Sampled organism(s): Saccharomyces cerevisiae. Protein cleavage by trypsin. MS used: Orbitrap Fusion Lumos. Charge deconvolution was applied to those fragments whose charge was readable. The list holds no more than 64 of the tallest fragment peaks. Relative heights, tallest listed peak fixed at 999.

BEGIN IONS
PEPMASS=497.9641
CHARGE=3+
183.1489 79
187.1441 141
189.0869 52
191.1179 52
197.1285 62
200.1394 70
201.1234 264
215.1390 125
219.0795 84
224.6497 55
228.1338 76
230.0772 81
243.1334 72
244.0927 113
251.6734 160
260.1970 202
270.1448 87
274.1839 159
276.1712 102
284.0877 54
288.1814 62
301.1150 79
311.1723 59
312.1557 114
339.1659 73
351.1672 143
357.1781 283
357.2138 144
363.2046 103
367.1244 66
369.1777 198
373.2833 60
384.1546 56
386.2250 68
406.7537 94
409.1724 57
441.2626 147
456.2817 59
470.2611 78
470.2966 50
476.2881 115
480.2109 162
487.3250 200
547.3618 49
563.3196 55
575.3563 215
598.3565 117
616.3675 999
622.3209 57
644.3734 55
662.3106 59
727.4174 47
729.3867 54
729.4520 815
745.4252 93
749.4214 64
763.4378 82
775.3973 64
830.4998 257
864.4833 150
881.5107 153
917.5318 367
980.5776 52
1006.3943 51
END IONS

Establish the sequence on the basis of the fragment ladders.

Precursor: m/z 497.9641; charge: 3+; neutral mass: 1490.870 Da.

y ladder as read from the C-terminus, with water plus a proton (19.018) as the base:
y2 260.1970: +241.1792 = a gap (could be K + L/I, in either order)
y3 373.2833: +113.0863 = L/I
y4 487.3250: +114.0417 = N
y5 616.3675: +129.0425 = E
y6 729.4520: +113.0845 = L/I
y7 830.4998: +101.0478 = T
y8 917.5318: +87.0320 = S
Taking the last y ion from MH+ leaves 574.35 = an unresolved gap

b series, N-terminal residue first, counted from a proton (1.007):
b2 276.1712: +275.1639 = a gap (could be F + K, in either order)
b3 363.2046: +87.0334 = S
b4 476.2881: +113.0835 = L/I
b5 575.3563: +99.0682 = V
b7 763.4378: +188.0815 = a gap (could be G + M, or S + T, in either order)

Together the steps give <275.1639>SLVSTLENL<241.1792>, with each open stretch written as its mass. Leu and Ile weigh the same, so both are written L.

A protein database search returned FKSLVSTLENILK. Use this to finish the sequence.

FK weighs 275.163, for the gap of 275.1639.
LK weighs 241.179, for the gap of 241.1792.
Calculated mass 1490.871 Da; observed 1490.870 Da.

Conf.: 99%
Fragment ions:
187.1441 y3^2+
189.0869 int ST
197.1285 int TL-H2O
200.1394 int NI-CO
201.1234 int SL
215.1390 int TL
228.1338 int NI
243.1334 int LE
244.0927 int EN
260.1970 y2
276.1712 b2
288.1814 b5^2+
339.1659 int LEN-H2O
357.1781 int LEN
363.2046 b3
373.2833 y3
470.2611 int LENI
470.2966 y4-NH3
476.2881 b4
487.3250 y4
547.3618 a5
575.3563 b5
598.3565 y5-H2O
616.3675 y5
644.3734 b6-H2O
729.4520 y6
745.4252 b7-H2O
763.4378 b7
830.4998 y7
917.5318 y8